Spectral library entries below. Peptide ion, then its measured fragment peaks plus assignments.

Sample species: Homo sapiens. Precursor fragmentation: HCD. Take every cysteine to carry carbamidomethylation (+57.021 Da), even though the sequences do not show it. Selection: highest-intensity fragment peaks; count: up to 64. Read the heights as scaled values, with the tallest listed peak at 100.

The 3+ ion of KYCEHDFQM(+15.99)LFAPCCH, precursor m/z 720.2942
156.0770 15 y1
157.4714 2
165.1018 3
175.1197 4
199.1808 3
201.1234 4
215.1397 3
217.1336 3
233.1311 5
233.1653 4
236.1003 4
258.0894 3 int. PC
260.1963 3
287.0993 3 y4++
298.0980 4 y2-H2O
301.1281 3
316.1072 29 y2
347.2281 5
351.1431 3 b5-NH3++
417.1667 15 b6++
418.1211 16 int. PCC
476.1361 5 y3
496.4918 3
532.2240 5
546.2187 8 b8-NH3++
554.7291 14 b8++
573.1898 100 y4
583.2667 4
596.2488 20
614.2590 6
619.7418 5 b9-NH3++
620.2357 6
628.2487 39 b9++
642.6493 4
644.2227 36 y5
652.3362 7
653.2831 5
656.2886 6
662.2733 4
670.7937 18
671.2976 19
672.3375 5
684.7854 11 b10++
685.2904 13 b10++ isotope
704.3324 4
718.2934 5 b5
758.3268 7 b11++
762.3410 4
766.4206 5
791.2977 22 y6
793.2870 5
833.3171 6 b6
896.4960 5
904.3804 21 y7
980.3851 13 b7
1087.2966 5
1108.4596 6 b8
How sure: 99%

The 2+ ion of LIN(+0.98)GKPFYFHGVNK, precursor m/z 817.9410
110.0720 14 imm H
120.0813 11 imm F
129.1029 100 y1-H2O
136.0763 13 imm Y
147.1133 4 y1
169.0980 4
186.1249 16 int. GK
195.0893 8 int. HG
199.1814 60 a2
209.0927 4
213.0878 13
217.1346 10 int. PF-CO
226.1205 4
227.1768 12 b2
233.1655 14
244.1306 8 y2-NH3
245.1291 16 int. PF
253.1198 4
261.1573 26 y2
265.1304 19
276.1473 4
283.1413 75
285.1361 10 int. FH
294.1562 7 int. HGV
301.1518 20 int. N(+0.98)GK
360.2257 4 y3
376.1527 4
377.1542 4
396.2284 3
408.1956 14 int. PFY
414.2365 11 int. IN(+0.98)GK
417.2484 29 y4
426.2096 4
527.2670 9
536.2969 8
554.3067 26 y5
554.7834 17 y9++
555.2762 10
604.2866 4
664.3292 12
666.3422 8
692.3245 26 int. PFYFH
701.3776 15 y6
702.3720 3
704.8585 8 y12++
708.3398 4
749.3406 19 int. PFYFHG
820.4188 10
848.4165 23
855.4102 4
864.4360 24 y7
934.4793 4
962.4523 20
980.4607 11
992.4684 7
1011.5096 10 y8
1090.5574 13
1091.5361 19 y9-NH3
1108.5612 97 y9
1148.5571 9
1236.6425 3 y10
1293.6747 8 y11
1408.6876 16 y12
1409.7118 10
How sure: 99%

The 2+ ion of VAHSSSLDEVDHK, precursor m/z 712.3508
110.0657 2
110.0727 53 imm H
129.1031 3 y1-H2O
147.1142 6 y1
156.0786 5
171.1142 5 b2
209.1054 10 int. AH
225.1005 14 int. HS
232.0633 6
253.0954 3 int. DH
264.1852 2
266.1638 17 y2-H2O
284.1746 55 y2
290.1630 8 b3-H2O
308.1746 52 b3
367.2141 5 a4
377.1956 3 b4-H2O
381.1911 2 y3-H2O
395.2076 17 b4
399.2023 13 y3
447.2431 2
464.2293 6 b5-H2O
485.2406 23
496.2329 5
498.2731 8 y4
551.2619 2 b6-H2O
554.2469 9
563.2493 12
569.2761 5 b6
598.3629 7
609.2914 15
618.2915 55 y11-H2O++
625.3013 2
627.2982 100 y11++
639.2953 9 b12++
644.8051 3
645.2994 6
648.3005 8
653.8065 10 y12-H2O++
662.8158 23 y12++
678.9910 5
694.3470 13
694.8342 10
703.3466 37 precursor-H2O++
742.3433 7 y6
797.3854 9 b8
855.4125 8
883.3867 3
926.4315 8 b9
942.4623 14 y8
952.4088 5
970.4198 19
988.4315 2
997.5040 2 a10
1011.4840 9 y9-H2O
1025.4990 5 b10
1029.4944 38 y9
1030.5107 11
1098.5173 14 y10-H2O
1116.5280 61 y10
1122.5247 6 b11-H2O
1140.5221 27 b11
1142.5157 4
1253.5990 3
How sure: 99%

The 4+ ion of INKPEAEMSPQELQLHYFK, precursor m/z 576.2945
175.1191 10
187.1440 35
191.0834 9
199.1080 10
199.1809 12
201.1236 63
209.0920 36
226.1179 74
227.1026 15
228.1344 11 b2
229.1177 13
243.1462 11
260.1971 14
294.1814 27 y2
298.1403 27 int. PEA
301.1299 12
338.1818 12
355.1598 36 int. PQE
421.1167 10
427.1819 31 int. PEAE
434.8987 54 y10+++
457.2431 35 y3
463.9131 9 y11+++
540.2642 10 b10-H2O++
546.2588 68
546.5911 88
555.2764 25
557.7056 12
560.9359 28
561.2700 36
566.2756 98
568.2791 10
594.3071 61 y4
624.3860 10
631.7652 14
632.7521 26
645.2538 13 int. PEAEMS
651.8436 91 y10++
652.3467 100 y10++ isotope
654.7597 13
669.3120 14 b12-NH3++
689.2898 12
695.3531 26 y11++
695.8651 13
707.3876 31 y5
724.8230 13
753.2969 14
755.3389 10
756.3879 10
764.3614 24
782.4036 52 b7
784.4041 10
800.3647 11
808.3754 25
818.4258 10 y6-NH3
835.4396 23 y6
846.4409 14
882.3276 9
913.4554 10 b8
948.5320 31 y7
973.9642 33 y16++
1077.5731 54 y8
1079.5936 12
1302.6808 12 y10
How sure: 99%

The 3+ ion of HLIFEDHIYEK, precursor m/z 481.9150
102.0553 11 imm E
104.0531 8
110.0716 100 imm H
120.0810 55 imm F
129.1024 32 y1-H2O
130.0864 23 y1-NH3
136.0758 46 imm Y
138.0662 4
147.1129 24 y1
148.0754 5
172.1153 5
173.1281 5
175.1192 12
178.1335 5
199.1804 14 int. LI-CO
201.1235 6
215.1394 8
217.1368 25
223.1552 33 a2
227.1753 6 int. LI
233.1650 8 int. IF-CO
240.1345 4
249.1224 4 int. FE-CO
249.1598 6 int. IY-CO
251.1024 26
251.1499 39 b2
253.0931 5 int. DH
258.1434 6 y2-H2O
261.1589 6 int. IF
262.1387 4
267.1484 12
276.1557 8 y2
277.1174 6 int. FE
277.1552 4 int. IY
279.0972 6
293.1134 5 int. YE
345.1833 9 y5++
346.2231 7 b3-H2O
361.2039 4
364.2353 8 b3
375.2344 5
432.7215 13
439.2195 14 y3
446.7189 22 b7++
475.9099 5 precursor-H2O+++
476.2418 8 precursor-NH3+++
503.2620 7 b8++
522.3052 15
540.7548 8 y8++
552.3019 8 y4
597.2933 5 y9++
642.2891 8
649.3157 5 b10++
667.3332 8
685.3647 23
718.3552 14
755.3721 15 b6
804.3818 4 y6
814.3870 4
831.4456 8
892.4261 5 b7
933.4312 7 y7
934.4016 5
1080.4999 6 y8
How sure: 99%